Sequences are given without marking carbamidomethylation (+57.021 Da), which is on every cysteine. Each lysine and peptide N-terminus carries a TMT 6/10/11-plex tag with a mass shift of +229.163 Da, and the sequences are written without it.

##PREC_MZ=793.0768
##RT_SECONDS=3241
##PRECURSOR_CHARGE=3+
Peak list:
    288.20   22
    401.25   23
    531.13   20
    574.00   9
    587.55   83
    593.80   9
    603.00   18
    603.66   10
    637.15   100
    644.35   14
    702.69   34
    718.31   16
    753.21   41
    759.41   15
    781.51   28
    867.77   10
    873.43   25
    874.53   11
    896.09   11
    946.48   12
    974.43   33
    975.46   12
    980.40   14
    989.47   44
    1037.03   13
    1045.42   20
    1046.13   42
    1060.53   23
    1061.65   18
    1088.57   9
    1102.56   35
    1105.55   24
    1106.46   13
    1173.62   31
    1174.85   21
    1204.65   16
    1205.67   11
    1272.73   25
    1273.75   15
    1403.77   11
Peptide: M[Oxidation]LLDPMGGIVMTNDGN[Deamidated]AILR (0.75) / MLLDPM[Oxidation]GGIVMTNDGN[Deamidated]AILR (0.10) / none of these (0.15)
Same sequence; the site is what is uncertain.
Measured neutral mass: 2376.209 Da
Marked peaks (best match): 288.20 [y(2)]; 401.25 [y(3)]; 587.55 [b(9)^2 or y(5)]; 593.80 [y(11)-H2O^2]; 603.00 [y(11)^2]; 637.15 [b(10)^2]; 644.35 [y(6)]; 702.69 [b(11)^2]; 718.31 [b(4)]; 753.21 [b(12)^2]; 759.41 [y(7)]; 867.77 [b(14)^2]; 873.43 [y(8)]; 874.53 [y(8)+i]; 896.09 [b(15)^2]; 946.48 [b(6)]; 974.43 [y(9)]; 975.46 [y(9)+i]; 1045.42 [b(18)^2]; 1060.53 [b(8)]; 1061.65 [b(8)+i]; 1105.55 [y(10)]; 1106.46 [y(10)+i]; 1173.62 [b(9)]; 1204.65 [y(11)]; 1205.67 [y(11)+i]; 1272.73 [b(10)]; 1273.75 [b(10)+i]; 1403.77 [b(11)]

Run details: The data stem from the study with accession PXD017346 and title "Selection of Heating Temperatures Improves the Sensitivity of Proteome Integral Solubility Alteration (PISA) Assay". The sample originates from Homo sapiens. Sample conditions: material: cell line lysate. Enzyme used for proteolysis: trypsin. MS/MS on Orbitrap Fusion, fragmentation by CID. Low-resolution MS/MS; allow 0.5 m/z on fragment masses.